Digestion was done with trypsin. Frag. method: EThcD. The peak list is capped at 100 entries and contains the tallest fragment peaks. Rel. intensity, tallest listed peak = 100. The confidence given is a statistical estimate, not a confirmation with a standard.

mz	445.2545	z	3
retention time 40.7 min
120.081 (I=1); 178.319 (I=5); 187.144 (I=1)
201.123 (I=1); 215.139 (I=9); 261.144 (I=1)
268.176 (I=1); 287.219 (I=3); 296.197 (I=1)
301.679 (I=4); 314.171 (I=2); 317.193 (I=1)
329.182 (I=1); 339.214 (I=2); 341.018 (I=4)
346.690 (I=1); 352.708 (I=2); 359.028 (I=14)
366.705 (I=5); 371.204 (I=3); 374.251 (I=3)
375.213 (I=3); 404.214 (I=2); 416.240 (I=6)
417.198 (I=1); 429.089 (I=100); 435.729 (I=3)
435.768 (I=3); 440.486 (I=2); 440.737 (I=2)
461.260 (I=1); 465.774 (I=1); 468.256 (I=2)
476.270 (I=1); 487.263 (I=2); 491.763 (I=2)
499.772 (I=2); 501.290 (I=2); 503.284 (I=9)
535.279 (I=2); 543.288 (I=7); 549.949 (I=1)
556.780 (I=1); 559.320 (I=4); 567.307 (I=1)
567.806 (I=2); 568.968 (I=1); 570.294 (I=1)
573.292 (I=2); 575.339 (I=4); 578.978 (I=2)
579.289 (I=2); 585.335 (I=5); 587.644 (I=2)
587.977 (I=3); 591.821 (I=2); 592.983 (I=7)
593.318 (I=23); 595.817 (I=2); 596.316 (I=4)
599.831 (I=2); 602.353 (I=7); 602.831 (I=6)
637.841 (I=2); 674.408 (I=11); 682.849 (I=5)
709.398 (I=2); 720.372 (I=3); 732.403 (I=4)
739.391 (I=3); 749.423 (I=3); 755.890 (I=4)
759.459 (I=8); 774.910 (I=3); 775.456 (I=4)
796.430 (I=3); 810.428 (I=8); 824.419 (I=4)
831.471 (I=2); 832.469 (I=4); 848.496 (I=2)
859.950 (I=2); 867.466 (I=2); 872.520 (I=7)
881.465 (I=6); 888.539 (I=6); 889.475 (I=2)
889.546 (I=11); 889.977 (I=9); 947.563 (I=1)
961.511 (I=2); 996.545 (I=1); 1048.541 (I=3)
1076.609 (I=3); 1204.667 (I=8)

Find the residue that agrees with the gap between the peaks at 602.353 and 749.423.
The step is 147.070; phenylalanine (F) has residue mass 147.068 and matches it.

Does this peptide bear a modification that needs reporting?
No modifications to list.

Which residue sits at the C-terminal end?
It is lysine (K).

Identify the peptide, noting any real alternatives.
{"LRSEVFVVEQK": "99%"}

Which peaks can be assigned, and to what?
120.081  imm F
287.219  c2
301.679  y5^2
339.214  b3-H2O
366.705  b6^2
374.251  c3
375.213  y6^2
404.214  y3
416.240  b7^2
465.774  b8^2
468.256  b4-H2O
487.263  z4
503.284  y4
585.335  b5
602.353  y5
602.831  c10^2
732.403  b6
749.423  y6
831.471  b7
832.469  z7
947.563  c8
961.511  z8
1048.541  z9
1076.609  c9
1204.667  c10
Probably mixed in: ITVVLSEK [z=2] - b2 215.139, y4 476.270, y5 575.339, y6 674.408, y7 775.456